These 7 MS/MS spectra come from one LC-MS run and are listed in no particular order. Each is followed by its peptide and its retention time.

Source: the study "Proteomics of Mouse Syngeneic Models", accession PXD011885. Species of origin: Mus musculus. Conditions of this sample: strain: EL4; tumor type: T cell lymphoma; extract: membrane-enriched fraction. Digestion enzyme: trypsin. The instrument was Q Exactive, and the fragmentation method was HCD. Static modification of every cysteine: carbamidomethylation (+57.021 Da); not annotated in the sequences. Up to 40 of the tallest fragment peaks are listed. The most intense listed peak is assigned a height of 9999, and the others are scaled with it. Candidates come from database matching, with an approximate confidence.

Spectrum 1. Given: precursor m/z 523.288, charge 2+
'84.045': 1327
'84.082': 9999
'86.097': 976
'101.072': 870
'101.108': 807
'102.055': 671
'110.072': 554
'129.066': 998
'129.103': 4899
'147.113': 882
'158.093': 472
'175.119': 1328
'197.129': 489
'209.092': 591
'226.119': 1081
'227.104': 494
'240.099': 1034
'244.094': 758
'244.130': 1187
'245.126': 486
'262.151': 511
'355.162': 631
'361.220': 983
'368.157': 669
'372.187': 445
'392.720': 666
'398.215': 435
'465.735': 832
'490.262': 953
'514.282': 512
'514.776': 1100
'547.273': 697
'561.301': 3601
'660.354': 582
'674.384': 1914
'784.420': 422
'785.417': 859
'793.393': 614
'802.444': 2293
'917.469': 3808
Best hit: KDQLAEVSR [0.99]
Peak identities:
- imm. E-H2O, 84.05
- imm. K-NH3, 84.08
- imm. L/I, 86.10
- imm. Q, 101.07
- a1, 101.11
- imm. E, 102.06
- y1-NH3, 158.09
- y1, 175.12
- b2-H2O, 226.12
- b2-NH3, 227.10
- int(DQ), 244.09
- b2, 244.13
- y2-NH3, 245.13
- y2, 262.15
- b3-NH3, 355.16
- y3, 361.22
- b3, 372.19
- y4, 490.26
- p-H2O²⁺, 514.28
- p-NH3²⁺, 514.78
- y5, 561.30
- y6, 674.38
- b7, 784.42
- y7-NH3, 785.42
- y7, 802.44
- y8, 917.47
Eluted at 31.4 min

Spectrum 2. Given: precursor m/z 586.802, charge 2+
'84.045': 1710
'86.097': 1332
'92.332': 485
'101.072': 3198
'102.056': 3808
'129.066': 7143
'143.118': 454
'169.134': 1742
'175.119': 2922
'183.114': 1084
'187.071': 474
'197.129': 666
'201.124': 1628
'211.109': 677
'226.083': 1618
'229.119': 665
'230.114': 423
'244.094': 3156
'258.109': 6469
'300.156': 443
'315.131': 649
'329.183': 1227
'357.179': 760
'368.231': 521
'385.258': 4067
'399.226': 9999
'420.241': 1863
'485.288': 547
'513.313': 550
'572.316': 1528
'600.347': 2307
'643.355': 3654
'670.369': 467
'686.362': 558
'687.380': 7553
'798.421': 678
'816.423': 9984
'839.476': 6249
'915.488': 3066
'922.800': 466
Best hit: GAEVESSQPLR [0.99]
Peak identities:
- imm. E-H2O, 84.05
- imm. L/I, 86.10
- a2, 101.07
- imm. E, 102.06
- b2, 129.07
- y1, 175.12
- int(EV-CO), 201.12
- int(EV-H2O), 211.11
- int(EV), 229.12
- a3, 230.11
- b3, 258.11
- int(AEV), 300.16
- a4, 329.18
- b4, 357.18
- y3-NH3, 368.23
- y3, 385.26
- y4, 513.31
- y5, 600.35
- y6, 687.38
- y7-H2O, 798.42
- y7, 816.42
- y8, 915.49
Eluted at 40.6 min

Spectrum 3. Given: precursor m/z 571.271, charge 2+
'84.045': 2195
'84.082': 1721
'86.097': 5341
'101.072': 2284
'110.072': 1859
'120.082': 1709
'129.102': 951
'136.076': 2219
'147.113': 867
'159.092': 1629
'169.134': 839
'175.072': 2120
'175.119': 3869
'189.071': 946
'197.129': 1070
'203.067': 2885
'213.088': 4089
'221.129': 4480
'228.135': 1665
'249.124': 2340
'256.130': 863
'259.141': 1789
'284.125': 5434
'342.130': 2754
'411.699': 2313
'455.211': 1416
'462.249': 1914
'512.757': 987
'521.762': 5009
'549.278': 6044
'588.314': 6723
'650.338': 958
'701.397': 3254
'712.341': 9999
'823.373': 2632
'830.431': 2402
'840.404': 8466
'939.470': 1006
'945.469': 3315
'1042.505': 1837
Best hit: DSVQYSWTR [0.99]
Peak identities:
- imm. Q-NH3, 84.05
- imm. Q, 101.07
- imm. Y, 136.08
- imm. W, 159.09
- a2, 175.07
- y1, 175.12
- b2, 203.07
- int(VQ), 228.14
- y2-NH3, 259.14
- b3-H2O, 284.13
- y6-H2O²⁺, 411.70
- y3, 462.25
- y4, 549.28
- y5, 712.34
- y6-NH3, 823.37
- y6, 840.40
- y7, 939.47
Eluted at 64.8 min

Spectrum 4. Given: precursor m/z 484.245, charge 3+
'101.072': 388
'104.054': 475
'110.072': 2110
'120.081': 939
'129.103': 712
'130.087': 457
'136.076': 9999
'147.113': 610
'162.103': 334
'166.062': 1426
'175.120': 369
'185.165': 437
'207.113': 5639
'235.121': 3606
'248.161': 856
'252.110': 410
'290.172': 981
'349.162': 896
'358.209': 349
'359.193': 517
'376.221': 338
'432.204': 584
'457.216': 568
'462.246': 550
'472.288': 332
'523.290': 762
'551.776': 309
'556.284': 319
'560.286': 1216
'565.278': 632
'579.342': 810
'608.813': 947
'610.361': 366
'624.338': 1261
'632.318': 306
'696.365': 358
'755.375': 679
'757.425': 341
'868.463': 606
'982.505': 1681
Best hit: AYPHNLMTFQTK [0.99]
Peak identities:
- imm. Q, 101.07
- imm. M, 104.05
- imm. H, 110.07
- imm. F, 120.08
- y1-H2O, 129.10
- y1-NH3, 130.09
- imm. Y, 136.08
- y1, 147.11
- a2, 207.11
- int(PH), 235.12
- y2, 248.16
- int(HN), 252.11
- int(PHN), 349.16
- y3-H2O, 358.21
- y3-NH3, 359.19
- y3, 376.22
- int(PHNL), 462.25
- y4, 523.29
- y9-NH3²⁺, 551.78
- y9²⁺, 560.29
- y10²⁺, 608.81
- y5, 624.34
- y6, 755.38
- y7, 868.46
- y8, 982.51
Eluted at 66.8 min

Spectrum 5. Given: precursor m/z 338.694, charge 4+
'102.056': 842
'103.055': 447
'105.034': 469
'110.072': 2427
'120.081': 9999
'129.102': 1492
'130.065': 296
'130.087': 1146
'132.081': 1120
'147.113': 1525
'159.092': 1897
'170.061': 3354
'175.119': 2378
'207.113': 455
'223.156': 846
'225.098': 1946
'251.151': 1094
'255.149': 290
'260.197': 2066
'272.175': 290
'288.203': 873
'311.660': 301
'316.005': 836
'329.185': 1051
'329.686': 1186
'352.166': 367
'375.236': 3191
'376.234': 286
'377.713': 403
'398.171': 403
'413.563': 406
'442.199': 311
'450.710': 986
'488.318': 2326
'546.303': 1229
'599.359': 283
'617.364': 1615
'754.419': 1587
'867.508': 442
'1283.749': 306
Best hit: LFSHLHELSLR [0.99]
Peak identities:
- imm. E, 102.06
- imm. H, 110.07
- imm. F, 120.08
- y1, 175.12
- int(HL-CO), 223.16
- int(SH), 225.10
- int(HL), 251.15
- y2, 288.20
- y3, 375.24
- y6²⁺, 377.71
- y10³⁺, 413.56
- y4, 488.32
- y9²⁺, 546.30
- y5-H2O, 599.36
- y5, 617.36
- y6, 754.42
- y7, 867.51
Eluted at 69.0 min

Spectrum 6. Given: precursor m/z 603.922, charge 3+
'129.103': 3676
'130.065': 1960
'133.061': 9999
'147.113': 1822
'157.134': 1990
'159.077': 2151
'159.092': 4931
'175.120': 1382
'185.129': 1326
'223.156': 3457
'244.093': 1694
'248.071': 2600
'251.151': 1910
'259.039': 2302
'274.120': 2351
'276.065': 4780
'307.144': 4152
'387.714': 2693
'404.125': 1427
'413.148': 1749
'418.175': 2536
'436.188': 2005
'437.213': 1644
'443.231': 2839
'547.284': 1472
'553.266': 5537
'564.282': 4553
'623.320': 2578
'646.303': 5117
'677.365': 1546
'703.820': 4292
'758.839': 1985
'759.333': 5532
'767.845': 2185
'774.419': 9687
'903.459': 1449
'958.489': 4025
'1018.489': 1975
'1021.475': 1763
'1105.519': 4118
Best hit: DCQDWSDEPIKECK [0.99]
Peak identities:
- y1-H2O, 129.10
- y1, 147.11
- imm. W, 159.09
- int(QD), 244.09
- a2, 248.07
- int(WS), 274.12
- b2, 276.07
- y2, 307.14
- y6²⁺, 387.71
- b3, 404.13
- y3-H2O, 418.18
- y3, 436.19
- y7-H2O²⁺, 443.23
- y9²⁺, 553.27
- y4, 564.28
- y10²⁺, 646.30
- y5, 677.37
- y11²⁺, 703.82
- y12-H2O²⁺, 758.84
- y12-NH3²⁺, 759.33
- y12²⁺, 767.85
- y6, 774.42
- y7, 903.46
- y8, 1018.49
- y9, 1105.52
Eluted at 60.7 min

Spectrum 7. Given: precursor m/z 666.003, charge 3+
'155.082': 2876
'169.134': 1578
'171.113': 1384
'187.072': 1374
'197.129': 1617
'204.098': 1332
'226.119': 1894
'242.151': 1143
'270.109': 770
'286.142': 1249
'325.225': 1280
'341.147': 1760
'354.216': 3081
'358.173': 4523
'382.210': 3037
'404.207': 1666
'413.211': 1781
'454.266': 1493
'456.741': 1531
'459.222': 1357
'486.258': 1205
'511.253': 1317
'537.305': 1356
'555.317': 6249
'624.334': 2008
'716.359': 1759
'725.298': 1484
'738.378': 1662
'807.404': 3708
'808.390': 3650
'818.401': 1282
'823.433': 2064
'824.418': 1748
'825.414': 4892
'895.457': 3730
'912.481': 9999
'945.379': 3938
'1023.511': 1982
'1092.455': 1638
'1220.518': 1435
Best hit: GPAGVELNSMQPVKETPGNA [0.99]
Peak identities:
- b2, 155.08
- int(PV-CO), 169.13
- y2-NH3, 187.07
- int(PV), 197.13
- y2, 204.10
- b3, 226.12
- int(GVE), 286.14
- int(PVK), 325.23
- y4-NH3, 341.15
- a5, 354.22
- y4, 358.17
- b5, 382.21
- int(PVKE), 454.27
- y9²⁺, 456.74
- y5, 459.22
- b6, 511.25
- int(PVKET), 555.32
- b7, 624.33
- y7, 716.36
- b8, 738.38
- b9-H2O, 807.40
- b9-NH3, 808.39
- b9, 825.41
- y9-NH3, 895.46
- y9, 912.48
- y10-NH3, 1023.51
Eluted at 76.7 min